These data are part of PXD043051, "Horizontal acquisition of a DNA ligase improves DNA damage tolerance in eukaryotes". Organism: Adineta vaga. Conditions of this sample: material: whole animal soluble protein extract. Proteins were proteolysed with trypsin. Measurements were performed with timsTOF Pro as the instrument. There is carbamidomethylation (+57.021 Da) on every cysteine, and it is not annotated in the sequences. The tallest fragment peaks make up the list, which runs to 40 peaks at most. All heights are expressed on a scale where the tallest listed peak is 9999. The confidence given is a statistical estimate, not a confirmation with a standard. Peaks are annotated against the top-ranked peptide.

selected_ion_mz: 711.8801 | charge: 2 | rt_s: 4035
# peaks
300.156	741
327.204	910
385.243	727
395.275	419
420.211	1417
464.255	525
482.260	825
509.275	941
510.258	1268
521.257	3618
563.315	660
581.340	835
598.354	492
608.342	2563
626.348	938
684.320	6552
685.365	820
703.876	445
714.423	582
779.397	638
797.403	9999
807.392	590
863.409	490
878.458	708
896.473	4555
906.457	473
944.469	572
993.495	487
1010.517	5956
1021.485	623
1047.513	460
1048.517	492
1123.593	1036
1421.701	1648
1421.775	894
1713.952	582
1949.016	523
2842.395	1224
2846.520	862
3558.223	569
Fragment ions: 300.156 [b3], 327.204 [LNV internal], 420.211 [y4], 509.275 [b5-18], 510.258 [b5-17], 521.257 [y5], 598.354 [a6], 608.342 [b6-18], 626.348 [b6], 684.320 [y6], 779.397 [y7-18], 797.403 [y7], 878.458 [y8-18], 896.473 [y8], 993.495 [y9-17], 1010.517 [y9], 1123.593 [y10]
Match: EGLLNVIYTTDGK
Certainty: very high
PTMs: none
Formula: C63H103N15O22
Mass error: +3.8 ppm
Matched intensity: 73%
Cleavages seen: 7 of 12
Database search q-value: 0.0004
Residues the ladder does not order: E1-L3, T10-K13